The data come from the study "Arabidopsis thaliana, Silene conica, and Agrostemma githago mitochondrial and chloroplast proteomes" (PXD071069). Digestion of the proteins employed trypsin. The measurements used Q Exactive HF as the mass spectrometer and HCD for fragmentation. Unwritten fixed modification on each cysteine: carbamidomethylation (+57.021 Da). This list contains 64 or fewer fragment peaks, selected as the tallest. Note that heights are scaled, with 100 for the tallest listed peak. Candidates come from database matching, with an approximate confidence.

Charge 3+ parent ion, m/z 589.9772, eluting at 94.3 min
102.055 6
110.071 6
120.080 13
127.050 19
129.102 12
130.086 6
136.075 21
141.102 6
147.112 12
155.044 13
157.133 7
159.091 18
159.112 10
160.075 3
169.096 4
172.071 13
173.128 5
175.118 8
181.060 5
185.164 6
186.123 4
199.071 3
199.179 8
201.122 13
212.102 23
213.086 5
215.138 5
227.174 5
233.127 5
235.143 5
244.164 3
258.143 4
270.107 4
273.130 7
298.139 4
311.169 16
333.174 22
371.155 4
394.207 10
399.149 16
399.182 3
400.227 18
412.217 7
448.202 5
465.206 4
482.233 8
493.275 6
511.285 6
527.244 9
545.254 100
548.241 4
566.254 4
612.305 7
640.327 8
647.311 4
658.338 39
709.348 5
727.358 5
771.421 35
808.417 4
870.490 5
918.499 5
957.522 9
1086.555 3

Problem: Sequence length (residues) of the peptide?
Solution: It contains 17 residues.

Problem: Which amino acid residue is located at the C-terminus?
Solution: Lysine (K).

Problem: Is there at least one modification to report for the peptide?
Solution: No, nothing to report.

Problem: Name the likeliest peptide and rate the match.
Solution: GNPNVTVESVILPDGEK (near certain, 99%)

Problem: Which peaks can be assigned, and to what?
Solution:
* 102.06 = imm E
* 129.10 = y1-H2O
* 130.09 = y1-NH3
* 147.11 = y1
* 155.04 = b2-NH3
* 172.07 = b2
* 173.13 = int. VT-CO
* 199.18 = int. IL-CO
* 201.12 = int. VT
* 212.10 = int. NP
* 213.09 = int. PD
* 227.17 = int. IL
* 258.14 = y2-H2O
* 270.11 = int. PDG
* 273.13 = y5^2
* 311.17 = int. PNV
* 333.17 = y3
* 399.15 = int. PDGE
* 412.22 = int. PNVT
* 448.20 = y4
* 465.21 = b5-NH3
* 482.23 = b5
* 511.29 = int. PNVTV
* 527.24 = y5-H2O
* 545.25 = y5
* 566.25 = b6-NH3
* 640.33 = y6-H2O
* 658.34 = y6
* 771.42 = y7
* 870.49 = y8
* 957.52 = y9
* 1086.56 = y10

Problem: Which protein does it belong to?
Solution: 3-dehydroquinate synthase, chloroplastic (DHQS, Q8VYV7, Arabidopsis thaliana), residues 137 to 153; the same sequence is also encoded elsewhere (other genes: 2).